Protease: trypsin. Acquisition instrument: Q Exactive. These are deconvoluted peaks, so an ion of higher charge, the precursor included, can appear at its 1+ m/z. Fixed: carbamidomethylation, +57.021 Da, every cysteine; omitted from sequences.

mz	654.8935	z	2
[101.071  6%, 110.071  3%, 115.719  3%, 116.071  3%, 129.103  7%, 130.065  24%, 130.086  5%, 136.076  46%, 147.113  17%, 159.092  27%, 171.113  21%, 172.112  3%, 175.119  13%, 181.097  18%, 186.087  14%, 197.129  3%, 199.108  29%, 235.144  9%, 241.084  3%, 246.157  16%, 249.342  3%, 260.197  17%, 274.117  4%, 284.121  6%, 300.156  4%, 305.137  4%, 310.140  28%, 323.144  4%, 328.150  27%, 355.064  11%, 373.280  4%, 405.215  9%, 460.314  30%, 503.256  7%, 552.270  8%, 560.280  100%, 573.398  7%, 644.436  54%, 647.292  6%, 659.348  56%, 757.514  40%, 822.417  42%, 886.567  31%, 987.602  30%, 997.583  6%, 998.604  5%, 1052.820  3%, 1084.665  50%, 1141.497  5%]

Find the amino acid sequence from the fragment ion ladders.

At charge 2+, a precursor m/z of 654.8935 gives a neutral mass of 1307.772 Da.

y series read C-terminus first; origin at water plus a proton (19.018):
y1 147.113: +128.095 = K
y2 260.197: +113.084 = L/I
y3 373.280: +113.083 = L/I
y4 460.314: +87.034 = S
y5 573.398: +113.084 = L/I
y6 644.436: +71.038 = A
y7 757.514: +113.078 = L/I
y8 886.567: +129.053 = E
y9 987.602: +101.035 = T
y10 1084.665: +97.063 = P
Remaining mass between the last y ion and MH+: 224.11 = a gap of unknown composition

What the steps support is [224.11 Da]PTELALSLLK; they leave the rest open. L stands for leucine or isoleucine, which have the same mass.

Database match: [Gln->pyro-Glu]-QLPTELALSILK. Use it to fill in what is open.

224.11 Da is [Gln->pyro-Glu]-QL, whose residues add up to 224.116.
Calculated mass 1307.770 Da; observed 1307.772 Da.

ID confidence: 99%
Annotation: 101.071 [immonium Q]; 129.103 [y1-H2O+]; 130.086 [y1-NH3+]; 147.113 [y1+]; 197.129 [a2+]; 260.197 [y2+]; 310.140 [internal PTE-H2O]; 328.150 [internal PTE]; 373.280 [y3+]; 405.215 [b4-H2O+]; 460.314 [y4+]; 552.270 [b5+]; 573.398 [y5+]; 644.436 [y6+]; 757.514 [y7+]; 886.567 [y8+]; 987.602 [y9+]; 1084.665 [y10+]